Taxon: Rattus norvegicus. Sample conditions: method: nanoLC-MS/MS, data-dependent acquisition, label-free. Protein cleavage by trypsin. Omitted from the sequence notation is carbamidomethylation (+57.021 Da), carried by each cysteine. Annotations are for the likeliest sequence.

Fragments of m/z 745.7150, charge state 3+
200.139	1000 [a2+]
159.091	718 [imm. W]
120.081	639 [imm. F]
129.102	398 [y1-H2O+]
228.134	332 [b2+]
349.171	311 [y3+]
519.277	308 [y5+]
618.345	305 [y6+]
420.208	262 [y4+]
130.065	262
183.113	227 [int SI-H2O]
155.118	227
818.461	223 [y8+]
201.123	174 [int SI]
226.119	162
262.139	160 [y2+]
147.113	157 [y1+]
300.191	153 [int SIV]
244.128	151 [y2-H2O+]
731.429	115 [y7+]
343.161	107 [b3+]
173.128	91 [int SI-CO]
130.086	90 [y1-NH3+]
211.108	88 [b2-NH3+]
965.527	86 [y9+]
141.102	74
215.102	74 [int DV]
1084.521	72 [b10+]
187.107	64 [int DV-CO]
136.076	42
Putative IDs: {"NLDVDKLNGDWFSIVVASDK": "confident"}
PTMs: none; Elemental formula: C100H155N25O33; Measured neutral mass: 2234.123 Da; Residues the ladder does not order: N1-L2, V4-D10